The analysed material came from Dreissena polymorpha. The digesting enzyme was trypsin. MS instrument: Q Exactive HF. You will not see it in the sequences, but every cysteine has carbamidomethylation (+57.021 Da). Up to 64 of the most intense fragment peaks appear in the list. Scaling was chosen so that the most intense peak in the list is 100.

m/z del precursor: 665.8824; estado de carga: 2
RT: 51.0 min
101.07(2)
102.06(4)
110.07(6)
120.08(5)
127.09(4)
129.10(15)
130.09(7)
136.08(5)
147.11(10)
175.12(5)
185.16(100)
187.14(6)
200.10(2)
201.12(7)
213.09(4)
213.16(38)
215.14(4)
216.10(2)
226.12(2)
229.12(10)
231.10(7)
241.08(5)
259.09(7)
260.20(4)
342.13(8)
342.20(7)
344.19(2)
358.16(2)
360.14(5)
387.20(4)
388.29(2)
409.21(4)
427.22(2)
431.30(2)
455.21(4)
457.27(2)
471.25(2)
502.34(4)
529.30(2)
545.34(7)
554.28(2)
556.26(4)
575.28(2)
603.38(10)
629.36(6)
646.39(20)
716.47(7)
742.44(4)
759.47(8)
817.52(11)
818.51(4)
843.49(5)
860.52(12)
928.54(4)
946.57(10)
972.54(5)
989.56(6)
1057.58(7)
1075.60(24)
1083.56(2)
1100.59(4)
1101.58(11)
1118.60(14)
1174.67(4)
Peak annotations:
y1 +K: 147.11
y2 +I: 260.20
y3 +K[Carbamyl]: 431.30
y4 +N: 545.34
y5 +T: 646.39
y6 +L: 759.47
y7 +T: 860.52
y8 +E: 989.56
y9 +E: 1118.60
b2 +IV: 213.16
b3 +E: 342.20
b4 +E: 471.25
y1-H2O: 129.10
y1-NH3: 130.09
y5-NH3: 629.36
y6-NH3: 742.44
y7-NH3: 843.49
y8-NH3: 972.54
y9-H2O: 1100.59
y9-NH3: 1101.58
b5-H2O: 554.28
a2: 185.16
TL-CO internal: 187.14
VE-CO internal: 201.12
ET-H2O internal: 213.09
TL internal: 215.14
TN internal: 216.10
VE internal: 229.12
ET internal: 231.10
EE-H2O internal: 241.08
EE internal: 259.09
EET-H2O internal: 342.13
VEE internal: 358.16
EET internal: 360.14
TNK[Carbamyl] internal: 387.20
imm E: 102.06
Top candidate: IVEETLTNK[Carbamyl]IK 0.85 / something unlisted 0.15
Theoretical neutral mass: 1329.7504 Da
Error: -0.1 ppm
Backbone bonds with an ion: 9 of 10
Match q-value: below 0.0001
Measured neutral mass: 1329.750 Da
Residues whose order the peaks leave open: I1-V2